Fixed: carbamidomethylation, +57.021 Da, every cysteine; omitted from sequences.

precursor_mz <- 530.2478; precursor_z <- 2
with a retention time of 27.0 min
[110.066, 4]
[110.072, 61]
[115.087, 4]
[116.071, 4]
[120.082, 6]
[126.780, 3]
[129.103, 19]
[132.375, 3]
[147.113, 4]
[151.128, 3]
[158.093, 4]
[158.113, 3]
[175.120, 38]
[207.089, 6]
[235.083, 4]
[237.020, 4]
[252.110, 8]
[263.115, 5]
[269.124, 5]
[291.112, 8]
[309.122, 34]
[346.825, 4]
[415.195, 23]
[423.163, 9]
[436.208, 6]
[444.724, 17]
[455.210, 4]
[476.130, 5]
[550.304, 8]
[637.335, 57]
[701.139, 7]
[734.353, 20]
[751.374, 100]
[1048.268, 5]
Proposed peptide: [Acetyl]-EHNSFVER 99%
Chemical formula: C45H66N14O16 | Monoisotopic mass: 1058.4781 Da | Mass error: +2.8 ppm | Backbone bonds with an ion: 5 of 7 | Protein match: Protein-arginine deiminase type-4 (PADI4, Q9UM07) | Residues the ladder does not order: F5-E7
Annotation:
immonium H	110.072
immonium F	120.082
y1-NH3	158.093
y1	175.120
internal HN	252.110
b2-H2O	291.112
b2	309.122
b3	423.163
y7-NH3²⁺	436.208
y7²⁺	444.724
y4	550.304
y5	637.335
y6-NH3	734.353
y6	751.374

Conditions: This sample is of Homo sapiens origin. The digestion used trypsin. The experiment used HCD for fragmentation.